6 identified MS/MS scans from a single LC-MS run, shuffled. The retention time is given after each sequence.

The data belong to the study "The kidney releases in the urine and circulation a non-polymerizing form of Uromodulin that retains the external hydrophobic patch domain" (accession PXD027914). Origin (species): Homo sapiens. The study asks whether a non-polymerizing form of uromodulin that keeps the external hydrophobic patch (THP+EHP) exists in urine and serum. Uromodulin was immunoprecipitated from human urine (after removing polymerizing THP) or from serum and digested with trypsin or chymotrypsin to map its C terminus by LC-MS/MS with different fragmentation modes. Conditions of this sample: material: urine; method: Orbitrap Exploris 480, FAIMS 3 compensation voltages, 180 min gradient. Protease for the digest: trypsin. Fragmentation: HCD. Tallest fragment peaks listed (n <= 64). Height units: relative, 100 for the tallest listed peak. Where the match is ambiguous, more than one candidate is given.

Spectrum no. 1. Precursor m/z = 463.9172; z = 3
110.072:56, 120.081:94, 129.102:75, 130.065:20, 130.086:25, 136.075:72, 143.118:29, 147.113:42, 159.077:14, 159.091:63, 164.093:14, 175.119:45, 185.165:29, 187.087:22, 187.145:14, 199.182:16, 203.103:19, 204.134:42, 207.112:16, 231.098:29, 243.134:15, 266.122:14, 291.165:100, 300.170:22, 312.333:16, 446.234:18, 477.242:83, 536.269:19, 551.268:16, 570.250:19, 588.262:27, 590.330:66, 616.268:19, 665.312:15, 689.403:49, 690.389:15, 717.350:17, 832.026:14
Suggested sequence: TEATQGLVLWSGK [99%]
Assignments: 147.113 (y1), 204.134 (y2), 291.165 (y3), 477.242 (y4), 590.330 (y5), 689.403 (y6), 231.098 (b2), 588.262 (b6), 129.102 (y1-H2O), 130.086 (y1-NH3), 570.250 (b6-H2O), 203.103 (a2), 300.170 (int LW), 159.091 (imm W)
RT: 72.5 min

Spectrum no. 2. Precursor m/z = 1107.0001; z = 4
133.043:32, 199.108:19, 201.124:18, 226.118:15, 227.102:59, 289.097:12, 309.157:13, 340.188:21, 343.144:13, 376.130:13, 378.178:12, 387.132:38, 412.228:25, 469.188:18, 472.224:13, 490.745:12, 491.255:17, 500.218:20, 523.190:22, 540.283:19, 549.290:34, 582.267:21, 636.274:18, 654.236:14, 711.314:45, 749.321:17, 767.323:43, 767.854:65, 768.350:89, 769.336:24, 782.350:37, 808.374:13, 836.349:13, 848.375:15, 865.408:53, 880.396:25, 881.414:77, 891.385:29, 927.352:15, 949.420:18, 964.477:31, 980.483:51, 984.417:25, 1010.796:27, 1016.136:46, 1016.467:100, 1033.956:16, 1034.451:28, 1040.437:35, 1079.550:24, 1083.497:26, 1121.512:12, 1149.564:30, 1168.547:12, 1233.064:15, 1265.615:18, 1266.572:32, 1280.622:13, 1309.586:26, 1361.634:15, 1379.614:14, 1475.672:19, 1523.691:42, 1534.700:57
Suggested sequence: ISC(+57.02)QFMLC(+57.02)PELPPNC(+57.02)IEAVVVADSC(+57.02)PQC(+57.02)GQVGC(+57.02)VHAGHK [99%]
Assignments: 412.228 (y4), 549.290 (y5), 865.408 (y8), 964.477 (y9), 1149.564 (y11), 1309.586 (y12), 1534.700 (y14), 767.854 (y14++), 891.385 (y16++), 984.417 (y18++), 1033.956 (y19++), 1083.497 (y20++), 1168.547 (y22++), 1233.064 (y23++), 1523.691 (y28++), 1016.136 (y28+++), 201.124 (b2), 636.274 (b5), 767.323 (b6), 880.396 (b7), 1040.437 (b8), 1379.614 (b11), 848.375 (y8-NH3), 343.144 (b3-H2O), 749.321 (b6-H2O), 1475.672 (prec+++), 199.108 (int PE-CO), 226.118 (int PQ), 227.102 (int PE), 289.097 (int C(+57.02)Q), 309.157 (int PPN), 340.188 (int PEL), 376.130 (int SC(+57.02)Q), 387.132 (int C(+57.02)PE), 469.188 (int PPNC(+57.02)), 500.218 (int LC(+57.02)PE), 582.267 (int PPNC(+57.02)I), 711.314 (int PPNC(+57.02)IE), 133.043 (imm C(cam)), 768.350 (y14++ 13C), 1016.467 (y28+++ 13C), 1034.451 (y19++ 13C)
RT: 115.9 min

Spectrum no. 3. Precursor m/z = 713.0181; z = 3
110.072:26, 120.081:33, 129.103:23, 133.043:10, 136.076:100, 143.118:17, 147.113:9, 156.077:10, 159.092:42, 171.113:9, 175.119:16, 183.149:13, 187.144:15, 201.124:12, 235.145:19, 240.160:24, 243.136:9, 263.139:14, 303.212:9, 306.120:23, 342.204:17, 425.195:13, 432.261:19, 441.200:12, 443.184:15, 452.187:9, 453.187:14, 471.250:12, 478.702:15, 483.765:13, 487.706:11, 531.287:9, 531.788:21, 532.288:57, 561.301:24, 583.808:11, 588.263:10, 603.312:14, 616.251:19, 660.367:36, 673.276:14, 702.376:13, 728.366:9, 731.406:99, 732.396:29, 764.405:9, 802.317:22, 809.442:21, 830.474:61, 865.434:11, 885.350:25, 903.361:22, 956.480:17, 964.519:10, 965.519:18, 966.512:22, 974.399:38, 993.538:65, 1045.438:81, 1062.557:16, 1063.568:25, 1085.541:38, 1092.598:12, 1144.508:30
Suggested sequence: (-17.03)-QGHFYGETAAVYVAVEERK [99%]
Assignments: 147.113 (y1), 303.212 (y2), 432.261 (y3), 561.301 (y4), 660.367 (y5), 731.406 (y6), 830.474 (y7), 993.538 (y8), 1092.598 (y9), 306.120 (b3), 453.187 (b4), 616.251 (b5), 673.276 (b6), 802.317 (b7), 903.361 (b8), 452.187 (b8++), 974.399 (b9), 487.706 (b9++), 1045.438 (b10), 1144.508 (b11), 129.103 (y1-H2O), 885.350 (b8-H2O), 443.184 (b8-H2O++), 478.702 (b9-H2O++), 425.195 (a4), 143.118 (int AV-CO), 171.113 (int AV), 235.145 (int VY-CO), 263.139 (int VY), 110.072 (imm H), 120.081 (imm F), 136.076 (imm Y)
RT: 80.4 min

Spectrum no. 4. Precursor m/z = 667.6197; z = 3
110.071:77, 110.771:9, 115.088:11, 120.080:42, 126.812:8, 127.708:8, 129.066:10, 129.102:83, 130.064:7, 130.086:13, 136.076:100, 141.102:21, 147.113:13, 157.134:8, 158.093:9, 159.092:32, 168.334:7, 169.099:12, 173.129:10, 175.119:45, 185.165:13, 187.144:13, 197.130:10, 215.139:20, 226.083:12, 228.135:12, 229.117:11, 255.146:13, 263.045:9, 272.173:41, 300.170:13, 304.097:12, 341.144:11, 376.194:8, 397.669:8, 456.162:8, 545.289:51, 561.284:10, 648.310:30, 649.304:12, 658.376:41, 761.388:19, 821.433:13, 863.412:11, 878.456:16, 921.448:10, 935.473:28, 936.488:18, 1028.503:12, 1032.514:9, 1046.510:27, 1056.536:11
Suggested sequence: GDMM(+15.99)C(+57.02)VNQNGGYLC(+57.02)IPR [90%] or GDM(+15.99)MC(+57.02)VNQNGGYLC(+57.02)IPR [10%]
The peaks do not settle the modification site.
Assignments for the leading candidate: 175.119 (y1), 272.173 (y2), 545.289 (y4), 658.376 (y5), 821.433 (y6), 878.456 (y7), 935.473 (y8), 304.097 (b3), 158.093 (y1-NH3), 255.146 (y2-NH3), 136.076 (imm Y)
RT: 71.4 min

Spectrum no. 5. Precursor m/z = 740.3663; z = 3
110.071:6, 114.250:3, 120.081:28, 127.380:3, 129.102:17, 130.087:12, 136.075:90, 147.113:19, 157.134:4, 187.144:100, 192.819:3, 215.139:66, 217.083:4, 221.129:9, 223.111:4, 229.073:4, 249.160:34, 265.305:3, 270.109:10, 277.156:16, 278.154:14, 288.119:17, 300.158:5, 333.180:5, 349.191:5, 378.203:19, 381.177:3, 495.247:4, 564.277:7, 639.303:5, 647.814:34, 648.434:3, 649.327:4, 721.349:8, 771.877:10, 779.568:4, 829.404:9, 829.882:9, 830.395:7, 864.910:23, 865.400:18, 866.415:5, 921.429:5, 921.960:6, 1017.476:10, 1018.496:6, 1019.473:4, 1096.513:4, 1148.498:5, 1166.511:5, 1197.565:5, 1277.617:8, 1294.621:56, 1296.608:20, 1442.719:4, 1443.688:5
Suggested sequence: TLYLADTFPTNFRDSAGAMK [99%]
Assignments: 147.113 (y1), 278.154 (y2), 349.191 (y3), 564.277 (y6), 1096.513 (y10), 1197.565 (y11), 1294.621 (y12), 647.814 (y12++), 721.349 (y13++), 771.877 (y14++), 864.910 (y16++), 215.139 (b2), 378.203 (b3), 129.102 (y1-H2O), 130.087 (y1-NH3), 639.303 (y12-NH3++), 187.144 (a2), 217.083 (int DT), 249.160 (int LY-CO), 270.109 (int ADT-H2O), 277.156 (int LY), 288.119 (int ADT), 300.158 (int LAD), 120.081 (imm F), 136.075 (imm Y)
RT: 92.5 min

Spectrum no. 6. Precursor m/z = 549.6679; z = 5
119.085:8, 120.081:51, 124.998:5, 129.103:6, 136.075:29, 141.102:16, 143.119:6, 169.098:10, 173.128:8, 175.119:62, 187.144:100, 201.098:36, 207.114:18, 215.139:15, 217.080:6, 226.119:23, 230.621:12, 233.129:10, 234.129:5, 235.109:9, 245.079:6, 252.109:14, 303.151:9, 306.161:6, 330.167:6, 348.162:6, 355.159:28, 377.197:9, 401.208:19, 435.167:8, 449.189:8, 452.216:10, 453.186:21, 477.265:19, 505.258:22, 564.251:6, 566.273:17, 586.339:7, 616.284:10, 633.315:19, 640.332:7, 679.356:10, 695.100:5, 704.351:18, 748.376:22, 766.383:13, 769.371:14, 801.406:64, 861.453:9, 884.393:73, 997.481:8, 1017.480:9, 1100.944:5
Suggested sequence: NHNSLLSLPQEPYSFSEPAQQAMR [99%]
Assignments: 175.119 (y1), 306.161 (y2), 377.197 (y3), 505.258 (y4), 633.315 (y5), 704.351 (y6), 801.406 (y7), 401.208 (y7++), 1017.480 (y9), 252.109 (b2), 453.186 (b4), 566.273 (b5), 679.356 (b6), 766.383 (b7), 616.284 (y5-NH3), 435.167 (b4-H2O), 748.376 (b7-H2O), 861.453 (b8-H2O), 141.102 (int PA-CO), 169.098 (int PA), 207.114 (int SF-CO), 217.080 (int SE), 226.119 (int PQ), 235.109 (int SF), 355.159 (int PQE), 452.216 (int PQEP), 120.081 (imm F), 136.075 (imm Y)
RT: 94.2 min